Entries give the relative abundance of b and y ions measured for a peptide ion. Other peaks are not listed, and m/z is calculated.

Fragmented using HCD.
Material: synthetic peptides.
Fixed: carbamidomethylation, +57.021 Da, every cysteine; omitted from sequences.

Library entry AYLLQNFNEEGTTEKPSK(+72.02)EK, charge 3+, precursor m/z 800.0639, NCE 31
147.113 : 10 (y1)
235.108 : 100 (b2)
276.155 : 9 (y2)
348.192 : 41 (b3)
461.276 : 8 (b4)
476.271 : 4 (y3)
560.298 : 1 (y9++)
563.304 : 3 (y4)
589.334 : 10 (b5)
653.330 : 10 (y11++)
660.356 : 44 (y5)
717.852 : 6 (y12++)
774.873 : 9 (y13++)
788.451 : 8 (y6)
848.407 : 10 (y14++)
905.429 : 27 (y15++)
917.494 : 2 (y7)
961.960 : 4 (b17++)
969.458 : 20 (y16++)
1018.542 : 9 (y8)
1026.000 : 21 (y17++)
1082.542 : 6 (y18++)
1119.589 : 5 (y9)
1126.540 : 2 (b19++)
1176.611 : 13 (y10)
1222.574 : 1 (b10)
1305.653 : 13 (y11)
1434.696 : 1 (y12)
1548.739 : 4 (y13)

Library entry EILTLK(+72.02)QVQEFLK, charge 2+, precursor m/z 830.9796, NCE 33
147.113 : 27 (y1)
243.134 : 82 (b2)
260.197 : 16 (y2)
356.218 : 15 (b3)
407.265 : 23 (y3)
457.266 : 16 (b4)
536.308 : 24 (y4)
602.850 : 6 (y9++)
653.374 : 4 (y10++)
664.366 : 24 (y5)
763.435 : 42 (y6)
891.493 : 61 (y7)
1091.609 : 100 (y8)
1204.694 : 51 (y9)
1305.741 : 73 (y10)
1401.762 : 5 (b11)
1418.825 : 21 (y11)

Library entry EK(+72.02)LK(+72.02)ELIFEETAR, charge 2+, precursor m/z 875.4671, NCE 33
175.119 : 27 (y1)
246.156 : 4 (y2)
330.166 : 67 (b2)
347.204 : 14 (y3)
443.250 : 52 (b3)
476.246 : 22 (y4)
605.289 : 21 (y5)
643.366 : 5 (b4)
752.357 : 84 (y6)
772.409 : 5 (b5)
865.441 : 64 (y7)
885.493 : 3 (b6)
978.525 : 81 (y8)
1107.568 : 100 (y9)
1307.684 : 86 (y10)
1420.768 : 69 (y11)

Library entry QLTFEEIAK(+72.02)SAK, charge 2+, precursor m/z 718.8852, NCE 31
147.113 : 39 (y1)
218.150 : 17 (y2)
242.150 : 77 (b2)
305.182 : 66 (y3)
343.198 : 41 (b3)
505.298 : 46 (y4)
547.790 : 4 (y9++)
576.335 : 85 (y5)
619.309 : 6 (b5)
654.856 : 2 (y11++)
689.419 : 71 (y6)
818.462 : 64 (y7)
947.504 : 90 (y8)
1094.573 : 75 (y9)
1195.620 : 100 (y10)
1290.658 : 5 (b11)
1308.705 : 8 (y11)

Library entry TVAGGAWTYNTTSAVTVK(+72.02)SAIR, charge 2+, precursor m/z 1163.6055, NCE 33
175.119 : 27 (y1)
201.123 : 21 (b2)
288.203 : 8 (y2)
446.272 : 42 (y4)
457.241 : 14 (b6)
643.320 : 14 (b7)
646.388 : 47 (y5)
745.457 : 13 (y6)
846.504 : 66 (y7)
945.573 : 41 (y8)
1016.610 : 26 (y9)
1103.642 : 75 (y10)
1204.690 : 73 (y11)
1305.737 : 66 (y12)
1419.780 : 100 (y13)
1582.844 : 93 (y14)
1683.891 : 85 (y15)
1869.970 : 23 (y16)

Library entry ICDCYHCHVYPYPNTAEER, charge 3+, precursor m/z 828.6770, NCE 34
175.119 : 70 (y1)
274.122 : 12 (b2)
304.162 : 14 (y2)
573.699 : 44 (b8++)
719.332 : 10 (y6)
816.385 : 100 (y7)
979.448 : 13 (y8)
1076.501 : 100 (y9)
1146.391 : 15 (b8)
1239.564 : 33 (y10)
1245.460 : 12 (b9)

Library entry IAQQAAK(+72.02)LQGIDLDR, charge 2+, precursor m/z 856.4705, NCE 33
175.119 : 39 (y1)
185.128 : 16 (b2)
290.146 : 9 (y2)
313.187 : 26 (b3)
403.230 : 40 (y3)
441.246 : 10 (b4)
512.283 : 11 (b5)
518.257 : 28 (y4)
565.314 : 2 (y9++)
583.320 : 5 (b6)
631.341 : 6 (y5)
688.362 : 56 (y6)
764.410 : 2 (y13++)
783.436 : 7 (b7)
816.421 : 51 (y7)
896.520 : 2 (b8)
929.505 : 89 (y8)
1081.600 : 2 (b10)
1129.621 : 71 (y9)
1200.658 : 100 (y10)
1271.695 : 89 (y11)
1399.754 : 38 (y12)
1527.812 : 4 (y13)
1598.850 : 3 (y14)

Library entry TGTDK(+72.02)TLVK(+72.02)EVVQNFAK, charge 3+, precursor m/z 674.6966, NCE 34
147.113 : 24 (y1)
159.076 : 24 (b2)
183.113 : 13 (y3++)
218.150 : 17 (y2)
240.134 : 6 (y4++)
260.124 : 4 (b3)
365.218 : 23 (y3)
375.151 : 5 (b4)
479.261 : 45 (y4)
544.795 : 10 (b9++)
567.811 : 8 (y9++)
575.267 : 21 (b5)
607.320 : 55 (y5)
609.317 : 4 (b10++)
676.315 : 18 (b6)
706.388 : 100 (y6)
708.385 : 10 (b12++)
789.399 : 33 (b7)
805.457 : 75 (y7)
829.436 : 10 (b14++)
888.467 : 44 (b8)
934.499 : 84 (y8)
1088.583 : 7 (b9)
1134.615 : 47 (y9)
1217.626 : 7 (b10)
1233.684 : 9 (y10)

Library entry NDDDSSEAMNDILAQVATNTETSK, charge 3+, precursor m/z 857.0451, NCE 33
147.113 : 52 (y1)
230.077 : 32 (b2)
234.145 : 34 (y2)
335.193 : 31 (y3)
340.167 : 15 (y6++)
460.131 : 14 (b4)
464.235 : 15 (y4)
565.283 : 15 (y5)
780.373 : 38 (y7)
834.275 : 19 (b8)
851.411 : 100 (y8)
950.479 : 45 (y9)
1078.537 : 12 (y10)
1149.575 : 41 (y11)
1194.385 : 31 (b11)
1262.659 : 38 (y12)
1307.469 : 14 (b12)

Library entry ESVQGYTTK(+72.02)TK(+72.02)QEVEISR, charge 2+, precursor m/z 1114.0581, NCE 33
175.119 : 16 (y1)
217.082 : 14 (b2)
262.151 : 36 (y2)
316.150 : 7 (b3)
375.235 : 30 (y3)
444.209 : 6 (b4)
501.230 : 7 (b5)
504.278 : 41 (y4)
603.346 : 15 (y5)
732.389 : 20 (y6)
860.447 : 29 (y7)
956.487 : 7 (y15++)
1060.563 : 46 (y8)
1161.611 : 100 (y9)
1361.727 : 50 (y10)
1462.775 : 52 (y11)
1563.822 : 70 (y12)
1783.907 : 41 (y14)

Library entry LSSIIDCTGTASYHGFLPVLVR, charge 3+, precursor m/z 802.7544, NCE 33
175.119 : 30 (y1)
201.123 : 42 (b2)
274.187 : 7 (y2)
288.155 : 32 (b3)
387.271 : 11 (y3)
401.239 : 18 (b4)
486.340 : 4 (y4)
514.324 : 3 (b5)
519.316 : 20 (y9++)
583.393 : 67 (y5)
600.848 : 6 (y10++)
644.364 : 10 (y11++)
679.883 : 12 (y12++)
696.477 : 23 (y6)
730.406 : 6 (y13++)
758.917 : 27 (y14++)
809.441 : 30 (y15++)
843.545 : 24 (y7)
889.456 : 42 (y16++)
900.567 : 100 (y8)
946.970 : 93 (y17++)
1003.512 : 52 (y18++)
1037.625 : 76 (y9)
1060.054 : 4 (y19++)
1103.570 : 8 (y20++)
1147.086 : 3 (y21++)
1200.689 : 29 (y10)
1287.721 : 48 (y11)
1358.758 : 22 (y12)
1459.806 : 9 (y13)
1516.827 : 17 (y14)
1617.875 : 7 (y15)

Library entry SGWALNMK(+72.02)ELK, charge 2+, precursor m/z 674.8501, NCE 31
145.061 : 12 (b2)
147.113 : 34 (y1)
260.197 : 24 (y2)
331.140 : 95 (b3)
389.239 : 20 (y3)
402.177 : 61 (b4)
417.723 : 1 (y6++)
474.265 : 1 (y7++)
509.784 : 1 (y8++)
515.261 : 9 (b5)
589.356 : 30 (y4)
602.823 : 1 (y9++)
629.304 : 3 (b6)
631.334 : 2 (y10++)
720.396 : 30 (y5)
834.439 : 86 (y6)
947.523 : 100 (y7)
960.461 : 1 (b8)
1018.560 : 100 (y8)
1089.503 : 1 (b9)
1202.587 : 1 (b10)
1204.639 : 3 (y9)
1261.661 : 1 (y10)